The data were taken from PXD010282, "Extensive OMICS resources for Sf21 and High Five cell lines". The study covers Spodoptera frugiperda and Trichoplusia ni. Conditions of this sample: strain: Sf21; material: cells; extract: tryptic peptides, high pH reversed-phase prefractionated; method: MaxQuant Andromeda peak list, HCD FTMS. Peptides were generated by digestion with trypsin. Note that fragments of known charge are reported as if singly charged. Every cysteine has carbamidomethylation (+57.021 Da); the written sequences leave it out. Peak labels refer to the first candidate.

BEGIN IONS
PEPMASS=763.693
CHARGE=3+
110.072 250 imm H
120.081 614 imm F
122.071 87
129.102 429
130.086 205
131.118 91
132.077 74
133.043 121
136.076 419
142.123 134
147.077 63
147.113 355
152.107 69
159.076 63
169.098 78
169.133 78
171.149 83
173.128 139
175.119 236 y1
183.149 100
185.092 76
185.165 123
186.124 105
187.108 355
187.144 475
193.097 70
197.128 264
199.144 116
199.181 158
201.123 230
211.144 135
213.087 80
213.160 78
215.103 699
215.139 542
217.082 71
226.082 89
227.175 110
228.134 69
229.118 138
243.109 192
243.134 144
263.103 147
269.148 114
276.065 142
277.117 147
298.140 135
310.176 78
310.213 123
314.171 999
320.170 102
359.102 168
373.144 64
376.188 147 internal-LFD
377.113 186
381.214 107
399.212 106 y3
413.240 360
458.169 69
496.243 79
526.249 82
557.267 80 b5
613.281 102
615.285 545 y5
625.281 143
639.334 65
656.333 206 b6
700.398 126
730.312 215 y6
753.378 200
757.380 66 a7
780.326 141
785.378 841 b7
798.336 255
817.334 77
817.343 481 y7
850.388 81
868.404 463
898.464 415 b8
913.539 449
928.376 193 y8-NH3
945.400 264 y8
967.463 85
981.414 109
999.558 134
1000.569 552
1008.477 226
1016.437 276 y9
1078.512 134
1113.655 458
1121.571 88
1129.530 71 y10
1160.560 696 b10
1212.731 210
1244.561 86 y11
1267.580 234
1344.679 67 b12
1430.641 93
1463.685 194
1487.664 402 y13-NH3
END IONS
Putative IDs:
* RDPTSVELFDLAQSN[Deamidated]SEHSR: confident
Modified residues: deamidation on N15 | Calculated monoisotopic mass: 2288.0669 Da | Explained intensity: 30% | Order not fixed by the main ion series: R1-S5, S16-E17, H18-S19